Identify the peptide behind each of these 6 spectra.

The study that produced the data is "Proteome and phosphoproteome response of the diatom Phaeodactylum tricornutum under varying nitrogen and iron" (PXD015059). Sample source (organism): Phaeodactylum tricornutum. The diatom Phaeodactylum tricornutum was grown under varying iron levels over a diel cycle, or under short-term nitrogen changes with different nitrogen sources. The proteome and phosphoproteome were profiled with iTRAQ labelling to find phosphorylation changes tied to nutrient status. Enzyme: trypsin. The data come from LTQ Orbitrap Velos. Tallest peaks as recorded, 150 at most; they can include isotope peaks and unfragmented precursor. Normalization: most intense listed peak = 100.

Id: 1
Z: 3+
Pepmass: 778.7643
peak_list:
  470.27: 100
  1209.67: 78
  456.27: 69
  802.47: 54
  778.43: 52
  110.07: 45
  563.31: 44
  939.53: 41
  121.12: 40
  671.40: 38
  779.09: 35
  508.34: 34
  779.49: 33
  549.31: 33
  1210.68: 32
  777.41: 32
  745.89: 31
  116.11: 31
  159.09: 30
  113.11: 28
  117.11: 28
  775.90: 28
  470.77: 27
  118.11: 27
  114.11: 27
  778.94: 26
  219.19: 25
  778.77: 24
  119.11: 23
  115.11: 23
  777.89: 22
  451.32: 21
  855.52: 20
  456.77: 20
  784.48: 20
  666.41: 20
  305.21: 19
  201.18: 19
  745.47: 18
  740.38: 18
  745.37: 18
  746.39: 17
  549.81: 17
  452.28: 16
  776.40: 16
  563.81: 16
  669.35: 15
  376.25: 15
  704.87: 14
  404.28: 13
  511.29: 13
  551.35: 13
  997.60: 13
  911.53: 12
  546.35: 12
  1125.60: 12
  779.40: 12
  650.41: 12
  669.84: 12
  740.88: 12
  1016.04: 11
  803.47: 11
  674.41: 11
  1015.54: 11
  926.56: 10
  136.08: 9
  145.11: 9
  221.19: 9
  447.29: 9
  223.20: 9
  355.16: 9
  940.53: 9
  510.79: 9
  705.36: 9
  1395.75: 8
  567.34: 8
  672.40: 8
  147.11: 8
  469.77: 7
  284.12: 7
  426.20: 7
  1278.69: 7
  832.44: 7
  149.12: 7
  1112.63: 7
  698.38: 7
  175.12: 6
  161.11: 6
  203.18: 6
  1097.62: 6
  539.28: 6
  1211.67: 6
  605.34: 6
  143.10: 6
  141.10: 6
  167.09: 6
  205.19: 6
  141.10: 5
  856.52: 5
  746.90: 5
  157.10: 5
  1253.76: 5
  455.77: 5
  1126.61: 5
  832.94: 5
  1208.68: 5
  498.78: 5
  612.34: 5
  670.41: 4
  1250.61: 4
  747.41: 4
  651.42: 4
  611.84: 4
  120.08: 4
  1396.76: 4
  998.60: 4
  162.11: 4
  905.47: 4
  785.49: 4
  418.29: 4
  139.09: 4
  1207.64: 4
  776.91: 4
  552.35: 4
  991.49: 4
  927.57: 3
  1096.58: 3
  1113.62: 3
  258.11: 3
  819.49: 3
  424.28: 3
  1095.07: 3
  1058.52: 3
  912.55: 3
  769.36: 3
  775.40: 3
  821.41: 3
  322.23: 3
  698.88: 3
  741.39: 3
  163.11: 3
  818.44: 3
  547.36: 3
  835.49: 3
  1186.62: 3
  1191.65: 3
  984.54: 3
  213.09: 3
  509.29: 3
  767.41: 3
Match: (itraq8)-AAVQAGHWPDAAALYGK(itraq8) (prob. 99%)
Chemical formula: C93[13C]14H164N28[15N]2O28
Calculated monoisotopic mass: 2333.2742 Da
Bonds covered: 15 of 16
Organism: Phaeodactylum tricornutum
Annotated peaks: 110.07 (Imm-H), 113.11 (reporter ion), 114.11 (reporter ion), 115.11 (reporter ion), 116.11 (reporter ion), 117.11 (reporter ion), 118.11 (reporter ion), 119.11 (reporter ion), 121.12 (reporter ion), 136.08 (Imm-Y), 159.09 (Imm-W), 213.09 (internal-PD), 258.11 (internal-DAA), 284.12 (internal-PDA), 305.21 (whole tag), 355.16 (internal-PDAA), 376.25 (b1), 426.20 (internal-PDAAA), 447.29 (b2), 451.32 (y1), 470.27 (b7(2+)), 470.77 (b7(2+) iso1), 508.34 (y2), 539.28 (internal-PDAAAL), 546.35 (b3), 547.36 (b3 iso1), 563.31 (b8(2+)), 563.81 (b8(2+) iso1), 605.34 (y9(2+)), 611.84 (b9(2+)), 612.34 (b9(2+) iso1), 669.35 (b10(2+)), 669.84 (b10(2+) iso1), 671.40 (y3), 672.40 (y3 iso1), 674.41 (b4), 698.38 (y10(2+)), 698.88 (y10(2+) iso1), 704.87 (b11(2+)), 705.36 (b11(2+) iso1), 740.38 (b12(2+)), 740.88 (b12(2+) iso1), 741.39 (b12(2+) iso2), 775.90 (b13(2+)), 776.40 (b13(2+) iso1), 776.91 (b13(2+) iso2), 784.48 (y4), 785.49 (y4 iso1), 802.47 (b6), 803.47 (b6 iso1), 832.44 (b14(2+)), 832.94 (b14(2+) iso1), 855.52 (y5), 856.52 (y5 iso1), 905.47 (b15-NH3(2+)), 911.53 (a7), 926.56 (y6), 927.57 (y6 iso1), 939.53 (b7), 940.53 (b7 iso1), 997.60 (y7), 998.60 (y7 iso1), 1097.62 (a8), 1112.63 (y8), 1125.60 (b8), 1126.61 (b8 iso1), 1209.67 (y9), 1210.68 (y9 iso1), 1211.67 (y9 iso2), 1395.75 (y10), 1396.76 (y10 iso1)

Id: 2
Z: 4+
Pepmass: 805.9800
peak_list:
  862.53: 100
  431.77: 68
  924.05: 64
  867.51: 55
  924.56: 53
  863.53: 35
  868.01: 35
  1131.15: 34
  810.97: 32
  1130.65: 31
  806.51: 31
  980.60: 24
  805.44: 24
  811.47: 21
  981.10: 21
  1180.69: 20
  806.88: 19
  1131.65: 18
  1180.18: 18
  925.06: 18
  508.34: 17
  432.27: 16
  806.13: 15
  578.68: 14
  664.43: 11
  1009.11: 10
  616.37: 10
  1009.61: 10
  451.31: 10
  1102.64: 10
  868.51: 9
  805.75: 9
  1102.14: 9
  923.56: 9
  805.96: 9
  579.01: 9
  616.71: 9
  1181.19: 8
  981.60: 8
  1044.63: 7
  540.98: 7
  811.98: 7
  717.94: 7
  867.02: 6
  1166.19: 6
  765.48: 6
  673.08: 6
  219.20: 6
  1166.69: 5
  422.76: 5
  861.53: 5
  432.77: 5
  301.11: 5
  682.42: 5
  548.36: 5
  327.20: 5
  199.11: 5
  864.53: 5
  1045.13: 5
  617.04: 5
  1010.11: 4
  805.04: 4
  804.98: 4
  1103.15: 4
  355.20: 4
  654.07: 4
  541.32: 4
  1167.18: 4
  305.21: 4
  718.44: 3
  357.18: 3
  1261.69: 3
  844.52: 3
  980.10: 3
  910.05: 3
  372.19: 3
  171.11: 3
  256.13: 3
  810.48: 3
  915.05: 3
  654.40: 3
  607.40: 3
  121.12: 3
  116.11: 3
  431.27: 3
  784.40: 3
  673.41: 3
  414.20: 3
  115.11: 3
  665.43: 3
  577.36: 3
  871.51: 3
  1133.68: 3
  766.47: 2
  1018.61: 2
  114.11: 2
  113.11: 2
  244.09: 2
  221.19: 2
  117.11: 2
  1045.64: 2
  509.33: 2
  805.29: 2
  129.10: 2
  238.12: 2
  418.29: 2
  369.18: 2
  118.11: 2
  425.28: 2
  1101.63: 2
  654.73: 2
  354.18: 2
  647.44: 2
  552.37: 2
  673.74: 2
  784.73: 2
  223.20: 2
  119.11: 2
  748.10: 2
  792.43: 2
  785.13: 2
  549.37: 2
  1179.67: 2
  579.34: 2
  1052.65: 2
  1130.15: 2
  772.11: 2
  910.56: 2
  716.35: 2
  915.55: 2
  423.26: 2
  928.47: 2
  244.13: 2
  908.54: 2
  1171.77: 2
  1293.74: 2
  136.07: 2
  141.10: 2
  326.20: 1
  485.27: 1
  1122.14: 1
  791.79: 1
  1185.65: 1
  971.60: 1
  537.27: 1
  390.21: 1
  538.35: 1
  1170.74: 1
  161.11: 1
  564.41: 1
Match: (itraq8)-ISK(itraq8)DTPLAGELLIGADGVPTGVGK(itraq8) (prob. 99%)
Chemical formula: C123[13C]21H246N35[15N]3O43
Calculated monoisotopic mass: 3219.8847 Da
Bonds covered: 17 of 23
Organism: Phaeodactylum tricornutum
Annotated peaks: 113.11 (reporter ion), 114.11 (reporter ion), 115.11 (reporter ion), 116.11 (reporter ion), 117.11 (reporter ion), 118.11 (reporter ion), 119.11 (reporter ion), 121.12 (reporter ion), 171.11 (internal-IG), 199.11 (internal-TP), 238.12 (internal-PTG-H2O), 244.09 (internal-GAD), 256.13 (internal-PTG), 301.11 (internal-GADG), 305.21 (whole tag), 369.18 (internal-DGVP), 418.29 (b1), 422.76 (y6-H2O(2+)), 423.26 (y6-H2O(2+) iso1), 431.77 (y6(2+)), 432.27 (y6(2+) iso1), 432.77 (y6(2+) iso2), 451.31 (y1), 508.34 (y2), 664.43 (y4), 665.43 (y4 iso1), 682.42 (b7(2+)), 717.94 (b8(2+)), 718.44 (b8(2+) iso1), 765.48 (y5), 810.97 (b10(2+)), 811.47 (b10(2+) iso1), 811.98 (b10(2+) iso2), 844.52 (y6-H2O), 862.53 (y6), 863.53 (y6 iso1), 864.53 (y6 iso2), 867.51 (b11(2+)), 868.01 (b11(2+) iso1), 868.51 (b11(2+) iso2), 915.05 (b12-H2O(2+)), 915.55 (b12-H2O(2+) iso1), 924.05 (b12(2+)), 924.56 (b12(2+) iso1), 925.06 (b12(2+) iso2), 980.60 (b13(2+)), 981.10 (b13(2+) iso1), 981.60 (b13(2+) iso2), 1009.11 (b14(2+)), 1009.61 (b14(2+) iso1), 1010.11 (b14(2+) iso2), 1018.61 (y8), 1044.63 (b15(2+)), 1045.13 (b15(2+) iso1), 1052.65 (b4), 1102.14 (b16(2+)), 1102.64 (b16(2+) iso1), 1103.15 (b16(2+) iso2), 1122.14 (b17-NH3(2+)), 1130.65 (b17(2+)), 1131.15 (b17(2+) iso1), 1131.65 (b17(2+) iso2), 1180.18 (b18(2+)), 1180.69 (b18(2+) iso1), 1181.19 (b18(2+) iso2), 1261.69 (y11)

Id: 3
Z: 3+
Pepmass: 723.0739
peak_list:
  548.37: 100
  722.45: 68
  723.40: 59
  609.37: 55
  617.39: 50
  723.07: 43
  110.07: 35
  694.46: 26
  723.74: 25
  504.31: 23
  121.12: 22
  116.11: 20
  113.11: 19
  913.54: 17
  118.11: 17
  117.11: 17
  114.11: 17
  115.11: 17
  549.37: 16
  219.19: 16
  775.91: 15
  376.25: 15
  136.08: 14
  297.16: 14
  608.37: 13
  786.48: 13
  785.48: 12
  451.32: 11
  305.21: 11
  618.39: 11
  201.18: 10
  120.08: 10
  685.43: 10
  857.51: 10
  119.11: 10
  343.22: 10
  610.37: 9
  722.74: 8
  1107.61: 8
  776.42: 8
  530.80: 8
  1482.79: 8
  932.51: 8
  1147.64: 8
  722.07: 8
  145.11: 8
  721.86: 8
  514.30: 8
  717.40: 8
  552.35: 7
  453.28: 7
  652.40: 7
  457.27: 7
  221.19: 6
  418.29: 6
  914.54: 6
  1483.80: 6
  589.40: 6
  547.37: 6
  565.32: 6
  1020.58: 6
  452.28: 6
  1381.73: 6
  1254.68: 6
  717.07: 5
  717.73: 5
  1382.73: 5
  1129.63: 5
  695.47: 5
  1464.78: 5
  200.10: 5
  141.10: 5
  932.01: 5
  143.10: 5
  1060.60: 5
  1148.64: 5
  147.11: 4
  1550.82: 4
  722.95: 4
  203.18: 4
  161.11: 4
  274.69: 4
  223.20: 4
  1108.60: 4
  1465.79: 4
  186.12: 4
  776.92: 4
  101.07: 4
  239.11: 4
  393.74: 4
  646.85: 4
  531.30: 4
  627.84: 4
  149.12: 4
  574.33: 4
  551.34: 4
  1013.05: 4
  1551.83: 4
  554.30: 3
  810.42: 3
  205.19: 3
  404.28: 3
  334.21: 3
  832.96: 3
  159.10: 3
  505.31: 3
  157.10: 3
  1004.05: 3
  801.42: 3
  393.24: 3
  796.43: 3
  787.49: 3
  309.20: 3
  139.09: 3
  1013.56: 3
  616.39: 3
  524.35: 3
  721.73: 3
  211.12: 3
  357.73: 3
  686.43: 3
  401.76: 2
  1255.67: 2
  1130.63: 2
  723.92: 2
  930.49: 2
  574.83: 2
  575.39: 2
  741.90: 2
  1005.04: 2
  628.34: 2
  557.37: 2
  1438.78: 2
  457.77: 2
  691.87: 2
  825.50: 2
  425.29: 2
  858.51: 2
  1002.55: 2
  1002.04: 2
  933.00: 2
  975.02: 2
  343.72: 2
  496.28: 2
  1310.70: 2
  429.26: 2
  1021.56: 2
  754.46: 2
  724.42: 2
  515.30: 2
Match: (itraq8)-AQLPAQFSYATHPK(itraq8) (prob. 99%)
Chemical formula: C86[13C]14H155N25[15N]2O26
Calculated monoisotopic mass: 2166.2047 Da
Bonds covered: 12 of 13
Organism: Phaeodactylum tricornutum
Annotated peaks: 101.07 (Imm-Q), 110.07 (Imm-H), 113.11 (reporter ion), 114.11 (reporter ion), 115.11 (reporter ion), 116.11 (reporter ion), 117.11 (reporter ion), 118.11 (reporter ion), 119.11 (reporter ion), 121.12 (reporter ion), 136.08 (Imm-Y), 200.10 (internal-AQ), 211.12 (internal-TH-CO), 239.11 (internal-TH), 274.69 (y2(2+)), 297.16 (internal-PAQ), 305.21 (whole tag), 343.22 (y3(2+)), 343.72 (y3(2+) iso1), 376.25 (b1), 393.74 (y4(2+)), 429.26 (y5(2+)), 451.32 (y1), 504.31 (b2), 505.31 (b2 iso1), 548.37 (y2), 549.37 (y2 iso1), 554.30 (y7(2+)), 589.40 (a3), 617.39 (b3), 618.39 (b3 iso1), 627.84 (y8(2+)), 628.34 (y8(2+) iso1), 685.43 (y3), 686.43 (y3 iso1), 691.87 (y9(2+)), 717.07 (parent-H2O(3+)), 717.40 (parent-H2O(3+) iso1), 717.73 (parent-H2O(3+) iso2), 723.07 (parent(3+)), 723.40 (parent(3+) iso1), 723.74 (parent(3+) iso2), 775.91 (y11(2+)), 776.42 (y11(2+) iso1), 776.92 (y11(2+) iso2), 785.48 (b5), 786.48 (y4), 801.42 (b12-H2O(2+)), 810.42 (b12(2+)), 857.51 (y5), 858.51 (y5 iso1), 913.54 (b6), 914.54 (b6 iso1), 1020.58 (y6), 1060.60 (b7), 1107.61 (y7), 1129.63 (b8-H2O), 1130.63 (b8-H2O iso1), 1147.64 (b8), 1148.64 (b8 iso1), 1254.68 (y8), 1255.67 (y8 iso1), 1310.70 (b9), 1381.73 (b10), 1382.73 (b10 iso1), 1464.78 (b11-H2O), 1465.79 (b11-H2O iso1), 1482.79 (b11), 1483.80 (b11 iso1), 1550.82 (y11), 1551.83 (y11 iso1)

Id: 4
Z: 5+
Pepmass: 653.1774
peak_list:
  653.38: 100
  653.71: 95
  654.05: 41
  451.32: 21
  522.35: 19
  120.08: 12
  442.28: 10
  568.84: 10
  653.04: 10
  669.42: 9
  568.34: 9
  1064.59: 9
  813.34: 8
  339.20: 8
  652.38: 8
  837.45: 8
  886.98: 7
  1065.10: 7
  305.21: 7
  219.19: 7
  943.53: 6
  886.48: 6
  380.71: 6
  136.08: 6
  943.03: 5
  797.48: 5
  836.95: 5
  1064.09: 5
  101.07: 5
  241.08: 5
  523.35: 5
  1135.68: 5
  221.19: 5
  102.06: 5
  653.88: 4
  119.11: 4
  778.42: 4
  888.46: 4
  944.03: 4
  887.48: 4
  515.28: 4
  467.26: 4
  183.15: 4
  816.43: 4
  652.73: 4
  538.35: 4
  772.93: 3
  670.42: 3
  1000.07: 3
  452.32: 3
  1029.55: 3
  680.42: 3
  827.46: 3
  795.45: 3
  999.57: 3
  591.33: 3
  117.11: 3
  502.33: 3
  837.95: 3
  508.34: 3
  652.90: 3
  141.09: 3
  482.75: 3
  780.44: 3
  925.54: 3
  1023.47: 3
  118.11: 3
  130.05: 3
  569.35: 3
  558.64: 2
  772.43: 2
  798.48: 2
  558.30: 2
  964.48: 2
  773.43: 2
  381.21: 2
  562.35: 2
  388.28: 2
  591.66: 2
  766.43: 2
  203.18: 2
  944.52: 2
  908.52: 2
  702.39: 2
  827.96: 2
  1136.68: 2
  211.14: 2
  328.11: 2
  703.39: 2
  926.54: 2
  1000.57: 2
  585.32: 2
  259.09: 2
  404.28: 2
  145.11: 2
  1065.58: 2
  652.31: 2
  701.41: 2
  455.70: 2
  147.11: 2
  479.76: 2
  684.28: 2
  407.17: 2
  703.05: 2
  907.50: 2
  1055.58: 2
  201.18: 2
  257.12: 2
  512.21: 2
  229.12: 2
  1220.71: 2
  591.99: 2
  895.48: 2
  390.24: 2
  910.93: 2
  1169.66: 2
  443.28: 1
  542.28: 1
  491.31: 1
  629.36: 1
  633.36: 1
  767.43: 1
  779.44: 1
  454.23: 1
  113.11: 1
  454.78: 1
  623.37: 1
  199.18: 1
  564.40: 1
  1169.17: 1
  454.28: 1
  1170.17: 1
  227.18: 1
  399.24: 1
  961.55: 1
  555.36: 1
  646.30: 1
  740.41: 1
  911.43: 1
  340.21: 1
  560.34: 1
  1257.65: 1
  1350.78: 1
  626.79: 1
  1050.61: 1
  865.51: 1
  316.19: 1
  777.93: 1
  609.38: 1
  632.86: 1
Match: (ac)-SESK(itraq8)EGFK(itraq8)EVLIEPLQQFAK(itraq8) (prob. 99%)
Chemical formula: C128[13C]21H241N34[15N]3O43
Calculated monoisotopic mass: 3260.8425 Da
Bonds covered: 15 of 19
Organism: Phaeodactylum tricornutum
Annotated peaks: 101.07 (Imm-Q), 102.06 (a1), 113.11 (reporter ion), 117.11 (reporter ion), 118.11 (reporter ion), 119.11 (reporter ion), 130.05 (b1), 183.15 (internal-PL-CO), 199.18 (internal-LI-CO), 211.14 (internal-PL), 227.18 (internal-LI), 229.12 (internal-EV), 241.08 (b2-H2O), 257.12 (internal-QQ), 259.09 (b2), 305.21 (whole tag), 328.11 (b3-H2O), 339.20 (internal-PLQ), 380.71 (b4-H2O(2+)), 381.21 (b4-H2O(2+) iso1), 399.24 (y4(2+)), 451.32 (y1), 452.32 (y1 iso1), 467.26 (internal-PLQQ), 482.75 (b6(2+)), 515.28 (b8(3+)), 522.35 (y2), 523.35 (y2 iso1), 558.30 (b9(3+)), 562.35 (internal-K(itraq8)E), 568.34 (y7(2+)), 568.84 (y7(2+) iso1), 569.35 (y7(2+) iso2), 591.33 (b10(3+)), 591.66 (b10(3+) iso1), 591.99 (b10(3+) iso2), 632.86 (y8(2+)), 633.36 (y8(2+) iso1), 669.42 (y3), 670.42 (y3 iso1), 766.43 (internal-K(itraq8)EGF), 772.43 (b8(2+)), 772.93 (b8(2+) iso1), 773.43 (b8(2+) iso2), 778.42 (b4), 780.44 (y4-NH3), 797.48 (y4), 798.48 (y4 iso1), 836.95 (b9(2+)), 837.45 (b9(2+) iso1), 837.95 (b9(2+) iso2), 886.48 (b10(2+)), 886.98 (b10(2+) iso1), 887.48 (b10(2+) iso2), 908.52 (y5-NH3), 925.54 (y5), 926.54 (y5 iso1), 943.03 (b11(2+)), 943.53 (b11(2+) iso1), 944.03 (b11(2+) iso2), 964.48 (b6), 999.57 (b12(2+)), 1000.07 (b12(2+) iso1), 1000.57 (b12(2+) iso2), 1055.58 (b13-NH3(2+)), 1064.09 (b13(2+)), 1064.59 (b13(2+) iso1), 1065.10 (b13(2+) iso2), 1135.68 (y7), 1136.68 (y7 iso1), 1169.17 (b15(2+))

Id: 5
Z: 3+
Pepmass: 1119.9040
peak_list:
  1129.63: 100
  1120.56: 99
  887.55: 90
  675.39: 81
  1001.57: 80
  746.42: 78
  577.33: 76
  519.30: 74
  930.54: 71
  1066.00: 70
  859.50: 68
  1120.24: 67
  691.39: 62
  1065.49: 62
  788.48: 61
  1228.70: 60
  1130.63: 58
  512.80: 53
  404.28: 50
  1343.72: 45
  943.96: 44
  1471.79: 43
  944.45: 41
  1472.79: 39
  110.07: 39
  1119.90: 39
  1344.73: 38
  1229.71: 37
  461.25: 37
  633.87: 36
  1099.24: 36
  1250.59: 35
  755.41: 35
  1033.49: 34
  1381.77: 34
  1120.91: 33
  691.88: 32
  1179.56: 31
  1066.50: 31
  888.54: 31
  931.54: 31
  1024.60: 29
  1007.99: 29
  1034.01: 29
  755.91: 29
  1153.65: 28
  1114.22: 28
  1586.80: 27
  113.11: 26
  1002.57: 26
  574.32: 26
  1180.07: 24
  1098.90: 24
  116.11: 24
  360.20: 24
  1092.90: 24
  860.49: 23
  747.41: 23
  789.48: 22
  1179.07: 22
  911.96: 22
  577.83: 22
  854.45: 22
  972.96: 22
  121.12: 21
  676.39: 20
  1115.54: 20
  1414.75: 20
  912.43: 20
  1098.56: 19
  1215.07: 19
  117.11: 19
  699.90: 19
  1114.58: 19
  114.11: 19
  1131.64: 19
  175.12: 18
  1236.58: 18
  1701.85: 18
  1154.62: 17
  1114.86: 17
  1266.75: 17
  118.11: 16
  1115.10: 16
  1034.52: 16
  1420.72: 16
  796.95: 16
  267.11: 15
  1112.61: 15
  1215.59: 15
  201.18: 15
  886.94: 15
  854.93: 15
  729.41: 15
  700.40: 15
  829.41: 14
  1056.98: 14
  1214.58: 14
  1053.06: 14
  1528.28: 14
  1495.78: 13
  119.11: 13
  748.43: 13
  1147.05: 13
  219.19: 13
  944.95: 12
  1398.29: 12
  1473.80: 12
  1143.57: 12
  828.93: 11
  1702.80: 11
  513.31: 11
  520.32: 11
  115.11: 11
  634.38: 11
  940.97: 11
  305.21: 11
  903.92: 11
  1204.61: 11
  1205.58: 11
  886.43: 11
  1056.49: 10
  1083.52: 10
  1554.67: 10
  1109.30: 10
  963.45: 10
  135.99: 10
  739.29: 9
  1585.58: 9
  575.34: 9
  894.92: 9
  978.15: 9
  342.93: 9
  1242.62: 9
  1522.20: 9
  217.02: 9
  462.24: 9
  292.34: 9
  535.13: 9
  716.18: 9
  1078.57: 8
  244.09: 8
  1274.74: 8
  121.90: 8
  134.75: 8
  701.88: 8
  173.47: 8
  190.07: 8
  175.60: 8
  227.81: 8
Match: (itraq8)-VDGVIVHELDQM(ox)DDGADVQAALATLTGQR (prob. 99%)
Chemical formula: C134[13C]7H233N40[15N]O51S
Calculated monoisotopic mass: 3356.6825 Da
Bonds covered: 26 of 28
Organism: Phaeodactylum tricornutum
Annotated peaks: 110.07 (Imm-H), 113.11 (reporter ion), 114.11 (reporter ion), 115.11 (reporter ion), 116.11 (reporter ion), 117.11 (reporter ion), 118.11 (reporter ion), 119.11 (reporter ion), 121.12 (reporter ion), 175.12 (y1), 244.09 (internal-DQ), 267.11 (internal-HE), 305.21 (whole tag), 360.20 (y3), 404.28 (b1), 461.25 (y4), 512.80 (b7(2+)), 513.31 (b7(2+) iso1), 519.30 (b2), 574.32 (y5), 577.33 (b8(2+)), 577.83 (b8(2+) iso1), 633.87 (b9(2+)), 675.39 (b4), 676.39 (b4 iso1), 691.39 (b10(2+)), 746.42 (y7), 747.41 (y7 iso1), 755.41 (b11(2+)), 755.91 (b11(2+) iso1), 788.48 (b5), 789.48 (b5 iso1), 828.93 (b12(2+)), 859.50 (y8), 860.49 (y8 iso1), 886.43 (b13(2+)), 887.55 (b6), 888.54 (b6 iso1), 930.54 (y9), 931.54 (y9 iso1), 943.96 (b14(2+)), 963.45 (b15-H2O(2+)), 1001.57 (y10), 1002.57 (y10 iso1), 1007.99 (b16(2+)), 1024.60 (b7), 1056.49 (b17-H2O(2+)), 1065.49 (b17(2+)), 1066.00 (b17(2+) iso1), 1066.50 (b17(2+) iso2), 1112.61 (y11-NH3), 1114.22 (parent-NH3(3+)), 1119.90 (parent(3+)), 1120.24 (parent(3+) iso1), 1129.63 (y11), 1130.63 (y11 iso1), 1131.64 (y11 iso2), 1153.65 (b8), 1179.07 (b19(2+)), 1205.58 (b20-H2O(2+)), 1214.58 (b20(2+)), 1215.07 (b20(2+) iso1), 1228.70 (y12), 1229.71 (y12 iso1), 1266.75 (b9), 1343.72 (y13), 1344.73 (y13 iso1), 1381.77 (b10), 1414.75 (y14), 1471.79 (y15), 1472.79 (y15 iso1), 1473.80 (y15 iso2), 1528.28 (b27(2+)), 1586.80 (y16), 1701.85 (y17)

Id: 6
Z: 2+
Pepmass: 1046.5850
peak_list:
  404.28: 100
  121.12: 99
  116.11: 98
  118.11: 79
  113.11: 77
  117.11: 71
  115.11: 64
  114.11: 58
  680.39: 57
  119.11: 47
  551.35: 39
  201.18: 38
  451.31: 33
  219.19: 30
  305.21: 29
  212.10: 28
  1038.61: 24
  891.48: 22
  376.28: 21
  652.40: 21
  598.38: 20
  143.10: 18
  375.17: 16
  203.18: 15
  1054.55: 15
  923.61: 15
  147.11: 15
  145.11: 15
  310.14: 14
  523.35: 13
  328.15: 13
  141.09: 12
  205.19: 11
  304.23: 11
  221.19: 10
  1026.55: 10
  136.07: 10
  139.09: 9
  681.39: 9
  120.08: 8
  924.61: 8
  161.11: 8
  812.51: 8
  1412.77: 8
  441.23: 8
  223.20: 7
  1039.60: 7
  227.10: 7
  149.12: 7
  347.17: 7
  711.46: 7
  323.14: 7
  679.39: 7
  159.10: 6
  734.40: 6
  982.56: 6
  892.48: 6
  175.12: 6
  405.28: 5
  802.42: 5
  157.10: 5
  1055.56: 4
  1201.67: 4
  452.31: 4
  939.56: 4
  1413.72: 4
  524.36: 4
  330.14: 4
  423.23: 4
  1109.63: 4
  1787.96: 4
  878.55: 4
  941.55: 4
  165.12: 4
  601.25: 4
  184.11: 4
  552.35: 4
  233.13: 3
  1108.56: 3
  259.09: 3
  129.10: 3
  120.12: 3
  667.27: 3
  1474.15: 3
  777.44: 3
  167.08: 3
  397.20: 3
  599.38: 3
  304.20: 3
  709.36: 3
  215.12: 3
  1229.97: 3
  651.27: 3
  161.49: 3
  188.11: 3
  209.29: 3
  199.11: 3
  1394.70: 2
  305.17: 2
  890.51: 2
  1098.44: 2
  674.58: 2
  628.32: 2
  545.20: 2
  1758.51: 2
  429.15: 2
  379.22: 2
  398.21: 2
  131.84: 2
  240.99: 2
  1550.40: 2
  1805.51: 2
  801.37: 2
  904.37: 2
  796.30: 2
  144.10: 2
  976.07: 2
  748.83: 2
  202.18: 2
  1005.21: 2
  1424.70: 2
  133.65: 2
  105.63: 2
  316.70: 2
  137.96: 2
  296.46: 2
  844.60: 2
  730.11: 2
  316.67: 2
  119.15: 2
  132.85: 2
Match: (itraq8)-VFEPNYPETLFK(itraq8) (prob. 99%)
Chemical formula: C86[13C]14H150N20[15N]2O26
Calculated monoisotopic mass: 2091.1502 Da
Bonds covered: 11 of 11
Organism: Phaeodactylum tricornutum
Annotated peaks: 113.11 (reporter ion), 114.11 (reporter ion), 115.11 (reporter ion), 116.11 (reporter ion), 117.11 (reporter ion), 118.11 (reporter ion), 119.11 (reporter ion), 120.12 (reporter ion), 121.12 (reporter ion), 136.07 (Imm-Y), 199.11 (internal-EP-CO), 212.10 (internal-PN), 227.10 (internal-EP), 305.21 (whole tag), 310.14 (internal-PET-H2O), 328.15 (internal-PET), 375.17 (internal-PNY), 376.28 (a1), 404.28 (b1), 405.28 (b1 iso1), 441.23 (internal-PETL), 451.31 (y1), 452.31 (y1 iso1), 523.35 (a2), 524.36 (a2 iso1), 551.35 (b2), 552.35 (b2 iso1), 598.38 (y2), 599.38 (y2 iso1), 652.40 (a3), 680.39 (b3), 681.39 (b3 iso1), 711.46 (y3), 777.44 (b4), 812.51 (y4), 891.48 (b5), 892.48 (b5 iso1), 941.55 (y5), 1026.55 (a6), 1038.61 (y6), 1054.55 (b6), 1055.56 (b6 iso1), 1201.67 (y7), 1412.77 (y9)